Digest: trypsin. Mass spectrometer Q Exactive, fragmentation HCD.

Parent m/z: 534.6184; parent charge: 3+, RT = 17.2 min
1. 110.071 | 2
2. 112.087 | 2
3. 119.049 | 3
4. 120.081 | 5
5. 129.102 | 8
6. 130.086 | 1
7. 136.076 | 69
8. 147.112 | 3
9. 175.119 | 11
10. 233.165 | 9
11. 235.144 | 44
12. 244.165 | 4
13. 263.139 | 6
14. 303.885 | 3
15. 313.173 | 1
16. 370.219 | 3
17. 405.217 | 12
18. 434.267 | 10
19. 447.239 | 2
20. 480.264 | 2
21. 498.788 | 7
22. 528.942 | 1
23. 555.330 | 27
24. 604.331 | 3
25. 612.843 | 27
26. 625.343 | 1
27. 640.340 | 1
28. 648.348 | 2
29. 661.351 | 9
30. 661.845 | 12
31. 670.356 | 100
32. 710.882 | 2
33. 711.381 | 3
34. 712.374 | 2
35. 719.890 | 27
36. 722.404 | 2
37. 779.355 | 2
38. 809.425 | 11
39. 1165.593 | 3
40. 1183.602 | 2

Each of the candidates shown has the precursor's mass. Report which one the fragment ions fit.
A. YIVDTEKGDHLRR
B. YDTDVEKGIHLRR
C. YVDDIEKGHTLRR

C: YVDDIEKGHTLRR. Counting the matched b and y ions gives 2 for A, 2 for B and 9 for C.

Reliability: 99%
Assigned peaks:
ion	m/z
imm(H)	110.071
imm(R-17)	112.087
imm(Y)	136.076
y1	175.119
a2	235.144
b2	263.139
y6^2	370.219
y7^2	434.267
y11^3	447.239
y12^3	480.264
y8^2	498.788
prec-17^3	528.942
y9^2	555.330
y10-17^2	604.331
y10^2	612.843
y11-18^2	661.351
y11-17^2	661.845
y11^2	670.356
y12-18^2	710.882
y12-17^2	711.381
y12^2	719.890
y6-17	722.404